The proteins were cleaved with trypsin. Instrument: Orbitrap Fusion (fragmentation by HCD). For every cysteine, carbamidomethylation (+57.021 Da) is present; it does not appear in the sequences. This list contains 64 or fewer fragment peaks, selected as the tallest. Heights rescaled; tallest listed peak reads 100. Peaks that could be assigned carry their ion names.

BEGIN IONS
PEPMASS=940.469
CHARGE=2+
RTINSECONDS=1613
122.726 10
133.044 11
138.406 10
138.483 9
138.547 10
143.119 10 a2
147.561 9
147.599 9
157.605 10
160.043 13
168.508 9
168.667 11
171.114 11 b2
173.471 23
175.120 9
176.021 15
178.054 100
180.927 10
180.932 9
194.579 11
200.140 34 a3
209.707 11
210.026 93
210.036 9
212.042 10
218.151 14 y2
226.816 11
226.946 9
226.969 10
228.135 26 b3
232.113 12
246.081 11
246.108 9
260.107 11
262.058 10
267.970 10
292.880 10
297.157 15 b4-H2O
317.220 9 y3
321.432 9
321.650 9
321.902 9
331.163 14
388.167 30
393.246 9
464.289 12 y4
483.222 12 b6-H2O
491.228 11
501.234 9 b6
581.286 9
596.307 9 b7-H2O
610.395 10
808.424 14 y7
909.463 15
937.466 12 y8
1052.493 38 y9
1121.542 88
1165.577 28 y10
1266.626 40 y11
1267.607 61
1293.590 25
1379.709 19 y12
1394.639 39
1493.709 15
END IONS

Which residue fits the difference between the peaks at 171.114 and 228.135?
The spacing of 57.021 matches glycine (G), whose residue mass is 57.021.

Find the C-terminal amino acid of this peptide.
The residue is lysine (K).

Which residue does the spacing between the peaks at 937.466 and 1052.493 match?
The distance between the peaks is 115.027, which fits the residue mass of aspartate (D), 115.027.

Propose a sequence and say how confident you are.
GLGSGELTLDESQEFVAK, 99%

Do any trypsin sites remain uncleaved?
The peptide contains none.